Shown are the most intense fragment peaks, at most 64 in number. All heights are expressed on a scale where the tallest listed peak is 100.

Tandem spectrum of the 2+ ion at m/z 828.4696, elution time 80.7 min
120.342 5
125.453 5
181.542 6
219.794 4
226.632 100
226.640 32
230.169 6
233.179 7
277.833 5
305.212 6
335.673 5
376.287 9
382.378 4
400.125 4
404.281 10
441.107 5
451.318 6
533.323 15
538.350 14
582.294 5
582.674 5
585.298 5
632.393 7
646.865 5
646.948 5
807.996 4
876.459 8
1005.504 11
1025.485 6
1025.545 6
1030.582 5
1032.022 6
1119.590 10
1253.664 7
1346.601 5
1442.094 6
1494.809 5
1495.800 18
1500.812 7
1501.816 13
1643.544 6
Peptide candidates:
* (tmtpro)-VEVEDEISK(tmtpro), very strong, 99%
Modifications: a TMTpro tag on the N-terminus and a TMTpro tag on K9 | Chemical formula: C60[13C]14H124N12[15N]4O25 | Calculated monoisotopic mass: 1654.9275 Da | Precursor error: -1.7 ppm | Intensity explained: 21% | Backbone bonds with an ion: 7 of 8 | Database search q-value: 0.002 | Source protein: Myomesin-3 (Myom3, A2ABU4) | Precursor neutral mass: 1654.925 Da | Residues whose order the peaks leave open: E4-D5
Assigned peaks:
120.342 5 unknown
125.453 5 unknown
181.542 6 unknown
219.794 4 unknown
226.632 100 unknown
226.640 32 unknown
230.169 6 unknown
233.179 7 unknown
277.833 5 unknown
305.212 6 intact tag
335.673 5 unknown
376.287 9 a1
382.378 4 unknown
400.125 4 unknown
404.281 10 b1
441.107 5 unknown
451.318 6 y1
533.323 15 b2
538.350 14 y2
582.294 5 unknown
582.674 5 unknown
585.298 5 unknown
632.393 7 b3
646.865 5 unknown
646.948 5 unknown
807.996 4 unknown
876.459 8 b5
1005.504 11 b6
1025.485 6 unknown
1025.545 6 unknown
1030.582 5 unknown
1032.022 6 unknown
1119.590 10 unknown
1253.664 7 unknown
1346.601 5 unknown
1442.094 6 unknown
1494.809 5 unknown
1495.800 18 unknown
1500.812 7 unknown
1501.816 13 unknown
1643.544 6 unknown

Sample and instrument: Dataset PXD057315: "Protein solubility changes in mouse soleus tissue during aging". Species of origin: Mus musculus. The study examines how protein solubility changes in mouse soleus muscle during aging, profiling soluble and insoluble (insolubilome) protein fractions. Samples were multiplexed with 18-plex TMT, so each run holds a mix of conditions; the runs are basic pH reverse phase fractions of one TMT mix. Conditions of this sample: run type: fraction series; material: soleus muscle; fraction: 42. The proteins were cleaved with trypsin. Spectra were recorded on Orbitrap Exploris 480 using HCD fragmentation.